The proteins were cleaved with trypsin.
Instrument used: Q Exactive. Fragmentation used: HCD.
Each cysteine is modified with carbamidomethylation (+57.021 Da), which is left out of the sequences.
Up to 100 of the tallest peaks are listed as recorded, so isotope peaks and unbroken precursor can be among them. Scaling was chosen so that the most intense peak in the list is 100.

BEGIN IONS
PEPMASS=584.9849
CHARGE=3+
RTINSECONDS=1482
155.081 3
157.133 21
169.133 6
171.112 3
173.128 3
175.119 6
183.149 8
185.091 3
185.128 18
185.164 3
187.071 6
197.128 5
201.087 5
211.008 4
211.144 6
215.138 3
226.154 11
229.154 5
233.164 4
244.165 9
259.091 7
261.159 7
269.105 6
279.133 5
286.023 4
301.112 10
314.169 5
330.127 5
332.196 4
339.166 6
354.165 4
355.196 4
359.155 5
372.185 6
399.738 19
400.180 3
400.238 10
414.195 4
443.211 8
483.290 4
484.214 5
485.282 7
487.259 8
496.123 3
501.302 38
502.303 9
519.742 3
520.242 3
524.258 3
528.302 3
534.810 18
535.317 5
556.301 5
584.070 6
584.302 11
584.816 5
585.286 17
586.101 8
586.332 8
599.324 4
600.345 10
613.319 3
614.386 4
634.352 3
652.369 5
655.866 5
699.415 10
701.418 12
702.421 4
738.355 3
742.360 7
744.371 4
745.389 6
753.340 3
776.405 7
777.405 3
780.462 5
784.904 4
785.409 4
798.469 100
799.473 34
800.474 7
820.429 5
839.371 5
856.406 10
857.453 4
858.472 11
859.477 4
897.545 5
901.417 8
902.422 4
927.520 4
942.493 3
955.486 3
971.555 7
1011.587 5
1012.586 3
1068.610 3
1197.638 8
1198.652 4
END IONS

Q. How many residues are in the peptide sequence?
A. Residue count: 16.

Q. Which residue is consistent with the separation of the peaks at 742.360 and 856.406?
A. For a gap of 114.046, the match is asparagine (N), with residue mass 114.043.

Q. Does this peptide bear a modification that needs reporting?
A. None.

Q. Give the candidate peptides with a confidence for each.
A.
#1 LAEELGENVPSLPKEK (confidence 0.99)

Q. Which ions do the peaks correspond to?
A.
| m/z | ion |
|---|---|
| 501.302 | y4 |
| 614.386 | y5 |
| 701.418 | y6 |
| 798.469 | y7 |
| 399.738 | y7++ |
| 897.545 | y8 |
| 1011.587 | y9 |
| 1197.638 | y11 |
| 599.324 | y11++ |
| 655.866 | y12++ |
| 784.904 | y14++ |
| 820.429 | y15++ |
| 185.128 | b2 |
| 314.169 | b3 |
| 443.211 | b4 |
| 556.301 | b5 |
| 613.319 | b6 |
| 742.360 | b7 |
| 856.406 | b8 |
| 955.486 | b9 |
| 483.290 | y4-H2O |
| 780.462 | y7-H2O |
| 776.405 | y14-NH3++ |
| 839.371 | b8-NH3 |
| 157.133 | a2 |
| 528.302 | a5 |
| 169.133 | int VP-CO |
| 171.112 | int LG |
| 183.149 | int LP-CO |
| 185.091 | int PS |
| 187.071 | int GE |
| 197.128 | int VP |
| 201.087 | int AE |
| 211.144 | int LP |
| 226.154 | int PK |
| 259.091 | int EE |
| 301.112 | int GEN |
| 330.127 | int AEE |
| 355.196 | int PKE |
| 400.180 | int GENV |
| 414.195 | int LGEN |
| 652.369 | int PSLPKE |
| 400.238 | y7++ isotope |
| 502.303 | y4 isotope |
| 702.421 | y6 isotope |
| 785.409 | y14++ isotope |
| 799.473 | y7 isotope |
| 800.474 | y7 2nd isotope |
| 1012.586 | y9 isotope |
| 1198.652 | y11 isotope |

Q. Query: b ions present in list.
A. b2, b3, b4, b5, b6, b7, b8 and b9.